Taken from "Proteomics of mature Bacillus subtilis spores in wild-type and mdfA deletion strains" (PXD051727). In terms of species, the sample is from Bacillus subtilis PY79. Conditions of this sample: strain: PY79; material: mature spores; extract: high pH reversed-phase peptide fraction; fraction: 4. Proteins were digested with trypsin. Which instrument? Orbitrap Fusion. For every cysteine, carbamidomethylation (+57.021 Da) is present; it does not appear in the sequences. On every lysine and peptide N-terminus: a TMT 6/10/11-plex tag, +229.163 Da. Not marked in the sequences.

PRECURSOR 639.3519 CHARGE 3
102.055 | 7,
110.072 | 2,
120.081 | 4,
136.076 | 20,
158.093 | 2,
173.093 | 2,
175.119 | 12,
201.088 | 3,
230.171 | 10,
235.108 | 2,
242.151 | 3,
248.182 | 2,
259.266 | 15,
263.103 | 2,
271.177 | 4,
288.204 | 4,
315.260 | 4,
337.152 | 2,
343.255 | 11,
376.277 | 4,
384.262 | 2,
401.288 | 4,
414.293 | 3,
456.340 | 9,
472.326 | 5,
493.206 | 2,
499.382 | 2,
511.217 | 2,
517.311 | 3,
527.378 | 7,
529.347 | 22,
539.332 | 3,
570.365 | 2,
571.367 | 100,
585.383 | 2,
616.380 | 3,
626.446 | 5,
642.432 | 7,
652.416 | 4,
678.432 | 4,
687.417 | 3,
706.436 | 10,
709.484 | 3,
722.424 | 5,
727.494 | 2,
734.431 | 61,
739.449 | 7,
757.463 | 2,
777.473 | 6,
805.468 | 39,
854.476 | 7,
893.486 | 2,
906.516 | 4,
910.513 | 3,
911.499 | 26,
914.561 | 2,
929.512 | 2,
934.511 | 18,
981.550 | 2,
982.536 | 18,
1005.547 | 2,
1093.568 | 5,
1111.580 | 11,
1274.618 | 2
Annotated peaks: immonium E (102.06), immonium Y (136.08), y1-NH3 (158.09), int(AE-CO) (173.09), y1 (175.12), int(AE) (201.09), tag ion (230.17), int(YA) (235.11), int(IGA) (242.15), y2-NH3 (271.18), y2 (288.20), a1 (315.26), b1 (343.26), y3-NH3 (384.26), y3 (401.29), b2 (456.34), y4 (472.33), y5 (529.35), b3 (571.37), y6 (642.43), a4 (706.44), y7-NH3 (722.42), b4 (734.43), y7 (739.45), a5 (777.47), b5 (805.47), y8 (854.48), y9-H2O (893.49), a6 (906.52), y9 (911.50), b6 (934.51), y10 (982.54), b7 (1005.55), y11-H2O (1093.57), y11 (1111.58), b10 (1274.62)
Top hit: LLDYAEAGDN[-17.0265]IGALLR
Certainty: favoured
Measured neutral mass: 1915.034 Da